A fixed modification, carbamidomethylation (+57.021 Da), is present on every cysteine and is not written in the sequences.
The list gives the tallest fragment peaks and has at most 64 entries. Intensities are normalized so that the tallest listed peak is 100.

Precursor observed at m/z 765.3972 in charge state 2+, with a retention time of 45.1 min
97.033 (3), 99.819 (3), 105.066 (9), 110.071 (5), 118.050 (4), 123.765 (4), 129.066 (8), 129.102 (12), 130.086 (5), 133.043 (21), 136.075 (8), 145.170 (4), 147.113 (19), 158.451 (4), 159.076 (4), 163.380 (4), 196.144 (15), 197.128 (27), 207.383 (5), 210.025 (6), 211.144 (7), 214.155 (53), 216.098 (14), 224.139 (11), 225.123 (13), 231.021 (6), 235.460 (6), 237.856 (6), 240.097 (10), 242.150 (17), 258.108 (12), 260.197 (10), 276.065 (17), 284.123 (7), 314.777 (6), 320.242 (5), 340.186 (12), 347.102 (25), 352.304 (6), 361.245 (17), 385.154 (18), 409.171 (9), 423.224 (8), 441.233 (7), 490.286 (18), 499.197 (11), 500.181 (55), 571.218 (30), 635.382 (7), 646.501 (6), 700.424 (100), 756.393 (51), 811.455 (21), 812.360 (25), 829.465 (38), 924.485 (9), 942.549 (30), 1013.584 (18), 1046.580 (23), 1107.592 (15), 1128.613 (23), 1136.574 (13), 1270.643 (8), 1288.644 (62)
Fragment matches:
m/z 147.113: y1
m/z 260.197: y2
m/z 361.245: y3
m/z 490.286: y4
m/z 700.424: y6
m/z 829.465: y7
m/z 942.549: y8
m/z 1013.584: y9
m/z 1128.613: y10
m/z 1288.644: y11
m/z 242.150: b2
m/z 129.102: y1-H2O
m/z 130.086: y1-NH3
m/z 811.455: y7-H2O
m/z 1270.643: y11-H2O
m/z 224.139: b2-H2O
m/z 225.123: b2-NH3
m/z 385.154: b3-NH3
m/z 499.197: b4-H2O
m/z 500.181: b4-NH3
m/z 571.218: b5-NH3
m/z 812.360: b7-H2O
m/z 214.155: a2
m/z 756.393: precursor-H2O++
m/z 211.144: int. PI
m/z 276.065: int. CD
m/z 340.186: int. LEP
m/z 347.102: int. CDA
m/z 441.233: int. PIET
m/z 133.043: imm. C(cam)
Ranked matches:
1) QICDALEPIETLK	99%
Mods: only the fixed ones; Chemical formula: C66H112N16O23S; Theoretical neutral mass: 1528.7807 Da; Precursor neutral mass: 1528.780 Da; Stretches of unproven order: Q1-I2, P8-I9

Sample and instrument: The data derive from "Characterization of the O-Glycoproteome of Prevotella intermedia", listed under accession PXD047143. The origin of the sample is Prevotella intermedia ATCC 25611 = DSM 20706. Recorded for this sample: strain: ATCC 25611. Proteins were cut into peptides with trypsin. Instrument of acquisition: Orbitrap Fusion Lumos.